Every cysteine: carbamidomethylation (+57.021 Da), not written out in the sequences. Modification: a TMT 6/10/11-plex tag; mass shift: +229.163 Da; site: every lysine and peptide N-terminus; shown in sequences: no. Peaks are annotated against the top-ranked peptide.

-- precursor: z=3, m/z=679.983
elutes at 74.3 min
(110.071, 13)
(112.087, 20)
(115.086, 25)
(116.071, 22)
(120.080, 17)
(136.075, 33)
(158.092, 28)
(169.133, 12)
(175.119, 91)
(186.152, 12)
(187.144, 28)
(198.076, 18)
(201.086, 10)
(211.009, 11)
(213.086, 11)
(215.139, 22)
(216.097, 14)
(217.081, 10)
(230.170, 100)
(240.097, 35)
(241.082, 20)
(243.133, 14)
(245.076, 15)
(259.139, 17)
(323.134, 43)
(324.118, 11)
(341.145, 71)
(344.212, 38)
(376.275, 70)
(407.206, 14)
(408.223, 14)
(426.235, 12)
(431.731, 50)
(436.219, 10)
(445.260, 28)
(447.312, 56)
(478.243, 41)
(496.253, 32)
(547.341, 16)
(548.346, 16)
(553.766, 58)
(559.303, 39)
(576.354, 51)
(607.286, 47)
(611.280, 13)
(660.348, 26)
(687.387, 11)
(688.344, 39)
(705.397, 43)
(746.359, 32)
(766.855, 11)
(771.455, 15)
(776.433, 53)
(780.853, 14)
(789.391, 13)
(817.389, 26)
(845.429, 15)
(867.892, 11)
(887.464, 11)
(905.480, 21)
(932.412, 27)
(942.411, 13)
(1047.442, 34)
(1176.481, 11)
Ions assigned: 175.119: y1, 407.206: y3, 478.243: y4, 607.286: y5, 431.731: y7^2, 496.253: y8^2, 553.766: y9^2, 611.280: y10^2, 344.212: b1, 445.260: b2, 559.303: b3, 688.344: b4, 817.389: b5, 932.412: b6, 1047.442: b7, 1176.481: b8, 780.853: b11^2, 158.092: y1-NH3, 259.139: y2-NH3, 746.359: y6-NH3, 845.429: y7-NH3, 660.348: a4, 789.391: a5, 112.087: Imm-R-NH3, 230.170: whole tag
Candidate: NTNEEDDEVREAMTR (0.99)
Chemical formula: C77[13C]4H133N24[15N]O34S
Bonds covered: 12 of 14
Organism: Homo sapiens
Neutral mass: 2036.927 Da
Order not fixed by the main ion series: V9-R10, M13-T14

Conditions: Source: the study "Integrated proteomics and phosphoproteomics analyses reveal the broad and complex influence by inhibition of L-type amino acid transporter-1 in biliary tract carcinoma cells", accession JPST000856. The sample originates from Homo sapiens. Sample details: strain: KKU-055; material: biliary tract cancer cells; extract: whole proteome. The proteins underwent trypsin digestion. Which instrument? Q Exactive.